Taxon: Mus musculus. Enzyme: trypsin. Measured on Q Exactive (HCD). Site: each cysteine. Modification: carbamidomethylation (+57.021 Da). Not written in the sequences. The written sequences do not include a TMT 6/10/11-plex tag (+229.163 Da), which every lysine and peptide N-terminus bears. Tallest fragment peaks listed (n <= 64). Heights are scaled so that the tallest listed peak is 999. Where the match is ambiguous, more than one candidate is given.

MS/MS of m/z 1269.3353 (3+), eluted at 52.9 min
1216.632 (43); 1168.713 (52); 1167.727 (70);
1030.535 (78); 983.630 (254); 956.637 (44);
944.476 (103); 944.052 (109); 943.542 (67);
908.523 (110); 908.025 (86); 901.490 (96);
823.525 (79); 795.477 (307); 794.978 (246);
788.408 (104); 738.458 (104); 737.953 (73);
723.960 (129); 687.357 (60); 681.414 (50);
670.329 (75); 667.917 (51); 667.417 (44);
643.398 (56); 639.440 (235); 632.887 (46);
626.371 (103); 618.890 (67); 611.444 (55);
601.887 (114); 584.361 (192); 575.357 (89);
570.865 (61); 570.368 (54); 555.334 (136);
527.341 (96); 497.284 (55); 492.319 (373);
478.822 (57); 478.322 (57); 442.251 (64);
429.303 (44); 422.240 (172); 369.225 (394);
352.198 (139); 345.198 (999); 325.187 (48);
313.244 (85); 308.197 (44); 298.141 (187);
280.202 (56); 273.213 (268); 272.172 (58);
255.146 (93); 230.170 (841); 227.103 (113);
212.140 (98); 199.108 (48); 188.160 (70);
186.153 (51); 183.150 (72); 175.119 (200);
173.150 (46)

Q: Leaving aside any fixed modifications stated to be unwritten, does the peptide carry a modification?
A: Yes, it bears oxidation to kynurenine on W26.

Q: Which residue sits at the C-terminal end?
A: R, arginine.

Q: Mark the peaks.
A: y1 +R 175.119; y2 +P 272.172; y3 +P 369.225; y4 +Q 497.284; y5 +W(+3.99) 687.357; y6 +T 788.408; y7 +L 901.490; y8 +E 1030.535; y10 +SV 1216.632; b1 +D 345.198; b2 +P 442.251; b3 +I 555.334; b4 +A 626.371; b5 +K 983.630; b5++ 492.319; b7++ +PS 584.361; b8++ +P 632.887; b9++ +P 681.414; b10++ +I 737.953; b11++ +N 794.978; b13++ +PE 908.025; b14++ +A 943.542; y2-NH3 255.146; y3-NH3 352.198; y5-NH3 670.329; b7-H2O++ 575.357; a3 527.341; PE-CO internal 199.108; PE internal 227.103; PEA internal 298.141; PPI internal 308.197; PIN internal 325.187; PPIN internal 422.240; AK internal 429.303; PIAK internal 639.440; PIAKPS internal 823.525; tag ion 230.170; b10++ isotope 738.458; b11++ isotope 795.477; b13++ isotope 908.523; b14++ isotope 944.052

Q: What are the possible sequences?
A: DPIAKPSPPINPEAIDTTCNSVELTW(+3.99)QPPR
P(correct): 90%

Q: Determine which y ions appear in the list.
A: y1, y2, y3, y4, y5, y6, y7, y8 and y10.

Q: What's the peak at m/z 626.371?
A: The peak at m/z 626.371 is assigned to b4, which represents the first 4 residues (DPIA), charge 1+.